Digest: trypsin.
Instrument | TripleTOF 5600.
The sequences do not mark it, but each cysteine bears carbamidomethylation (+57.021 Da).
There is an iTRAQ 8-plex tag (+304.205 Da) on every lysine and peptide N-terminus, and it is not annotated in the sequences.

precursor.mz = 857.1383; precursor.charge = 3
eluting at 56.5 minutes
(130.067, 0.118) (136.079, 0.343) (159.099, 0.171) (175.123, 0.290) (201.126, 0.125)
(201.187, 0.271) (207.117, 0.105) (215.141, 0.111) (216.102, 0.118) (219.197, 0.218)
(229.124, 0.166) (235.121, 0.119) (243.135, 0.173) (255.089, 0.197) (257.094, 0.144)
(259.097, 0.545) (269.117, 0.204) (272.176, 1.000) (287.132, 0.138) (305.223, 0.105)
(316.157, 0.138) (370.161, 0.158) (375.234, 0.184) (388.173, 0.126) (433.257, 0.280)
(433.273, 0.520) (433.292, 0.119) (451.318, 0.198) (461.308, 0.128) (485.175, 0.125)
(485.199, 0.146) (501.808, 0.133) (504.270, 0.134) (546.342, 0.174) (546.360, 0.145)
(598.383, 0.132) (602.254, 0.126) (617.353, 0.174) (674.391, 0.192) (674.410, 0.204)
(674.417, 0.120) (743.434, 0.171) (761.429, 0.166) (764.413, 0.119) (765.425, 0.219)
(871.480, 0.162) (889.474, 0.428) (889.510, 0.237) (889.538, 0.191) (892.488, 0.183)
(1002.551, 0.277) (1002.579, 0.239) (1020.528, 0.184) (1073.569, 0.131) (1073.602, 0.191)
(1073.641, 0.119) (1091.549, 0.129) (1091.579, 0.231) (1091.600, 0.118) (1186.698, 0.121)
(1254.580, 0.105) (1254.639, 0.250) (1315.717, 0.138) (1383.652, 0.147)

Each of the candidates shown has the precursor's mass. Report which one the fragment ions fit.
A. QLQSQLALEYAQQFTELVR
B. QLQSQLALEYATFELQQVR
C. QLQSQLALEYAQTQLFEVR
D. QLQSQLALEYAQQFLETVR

Selected: D, QLQSQLALEYAQQFLETVR. Matched b and y ions per candidate: 12 for A, 10 for B, 11 for C and 14 for D.

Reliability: 0.99
Assigned peaks: y3 = 375.234, y4 = 504.270, y5 = 617.353, y7 = 892.488, y8 = 1020.528, y9 = 1091.579, y10 = 1254.639, b1 = 433.273, b2 = 546.360, b3 = 674.417, b5 = 889.510, b6 = 1002.579, b7 = 1073.641, b8 = 1186.698, y8-18 = 1002.551, y9-18 = 1073.569, b4-18 = 743.434, b5-18 = 871.480